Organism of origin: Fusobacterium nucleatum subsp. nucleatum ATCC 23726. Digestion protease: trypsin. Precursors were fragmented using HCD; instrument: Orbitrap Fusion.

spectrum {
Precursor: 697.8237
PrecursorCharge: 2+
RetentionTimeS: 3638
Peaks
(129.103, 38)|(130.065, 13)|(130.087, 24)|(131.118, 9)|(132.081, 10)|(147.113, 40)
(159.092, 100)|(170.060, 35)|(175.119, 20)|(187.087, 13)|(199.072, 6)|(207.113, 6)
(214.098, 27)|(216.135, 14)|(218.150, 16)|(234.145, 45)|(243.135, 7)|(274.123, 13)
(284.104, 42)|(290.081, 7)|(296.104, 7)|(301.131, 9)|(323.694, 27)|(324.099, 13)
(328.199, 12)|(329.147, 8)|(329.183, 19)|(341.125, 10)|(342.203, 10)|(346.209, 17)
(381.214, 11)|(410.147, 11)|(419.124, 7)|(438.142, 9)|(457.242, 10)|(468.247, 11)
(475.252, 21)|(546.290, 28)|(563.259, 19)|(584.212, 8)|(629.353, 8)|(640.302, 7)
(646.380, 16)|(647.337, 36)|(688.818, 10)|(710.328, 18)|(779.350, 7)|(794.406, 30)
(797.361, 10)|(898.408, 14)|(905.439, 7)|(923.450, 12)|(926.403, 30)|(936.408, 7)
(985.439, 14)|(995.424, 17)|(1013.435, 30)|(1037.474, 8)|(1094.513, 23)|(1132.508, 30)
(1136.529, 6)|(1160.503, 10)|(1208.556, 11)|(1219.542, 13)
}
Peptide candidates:
#1 WNGNEFTAEQAK | 0.99
Modifications: none | Monoisotopic mass: 1393.6262 Da | Bond coverage: 10 of 11 | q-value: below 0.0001 | From protein: Glutamate--tRNA ligase (gltX, Q8RDZ8) | Position in protein: 438-449 | Protein's organism: Fusobacterium nucleatum | Measured neutral mass: 1393.633 Da
Assignments: 129.10 [y1-H2O], 130.09 [y1-NH3], 147.11 [y1], 159.09 [immonium W], 218.15 [y2], 284.10 [b2-NH3], 301.13 [b2], 328.20 [y3-H2O], 329.15 [AEQ internal], 329.18 [y3-NH3], 341.13 [b3-NH3], 346.21 [y3], 457.24 [y4-H2O], 475.25 [y4], 546.29 [y5], 584.21 [b5-NH3], 647.34 [y6], 688.82 [p-H2O++], 794.41 [y7], 905.44 [y8-H2O], 923.45 [y8], 1094.51 [y10], 1208.56 [y11]
Likely also present: RNYEFSESFSK (2+, m/z 697.32): 234.15 [y2], 381.21 [y3], 468.25 [y4], 563.26 [b4], 710.33 [b5], 797.36 [b6], 926.40 [b7], 1013.44 [b8], 1160.50 [b9]